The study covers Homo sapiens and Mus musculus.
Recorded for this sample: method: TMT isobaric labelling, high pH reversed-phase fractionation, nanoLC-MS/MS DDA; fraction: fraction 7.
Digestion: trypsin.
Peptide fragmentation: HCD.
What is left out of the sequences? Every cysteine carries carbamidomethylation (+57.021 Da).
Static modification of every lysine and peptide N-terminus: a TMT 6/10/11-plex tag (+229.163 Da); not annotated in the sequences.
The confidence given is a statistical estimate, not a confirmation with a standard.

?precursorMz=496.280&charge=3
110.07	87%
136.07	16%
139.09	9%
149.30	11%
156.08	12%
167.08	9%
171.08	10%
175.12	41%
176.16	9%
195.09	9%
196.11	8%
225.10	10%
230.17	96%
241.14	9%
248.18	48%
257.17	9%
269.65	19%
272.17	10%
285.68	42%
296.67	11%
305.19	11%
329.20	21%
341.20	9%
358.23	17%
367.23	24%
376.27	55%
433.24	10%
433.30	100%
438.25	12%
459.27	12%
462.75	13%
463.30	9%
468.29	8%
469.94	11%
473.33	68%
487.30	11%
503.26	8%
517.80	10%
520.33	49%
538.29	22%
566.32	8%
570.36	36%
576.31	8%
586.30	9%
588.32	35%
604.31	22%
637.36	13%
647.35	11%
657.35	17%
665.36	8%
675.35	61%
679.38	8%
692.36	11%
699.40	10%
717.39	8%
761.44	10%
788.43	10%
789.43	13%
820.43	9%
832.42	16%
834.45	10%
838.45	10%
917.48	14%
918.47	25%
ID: QTESIEHGK, probability 99%
Elemental formula: C58[13C]8H109N15[15N]2O21
Matched intensity: 45%
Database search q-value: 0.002
Protein: Protein piccolo (Pclo, Q9QYX7)
Species: Mus musculus
Observed mass: 1485.818 Da
Peptide ends: one end was not made by the enzyme
Explained peaks: {"Imm-H": 110.07, "cleaved tag": 230.17, "y3++": 285.68, "y4-H2O++": 341.20, "b1+": 358.23, "y1+": 376.27, "y2+": 433.30, "b2+": 459.27, "y3+": 570.36, "b3+": 588.32, "a4+": 647.35, "b4+": 675.35, "y4+": 699.40, "b5+": 788.43, "b6+": 917.48}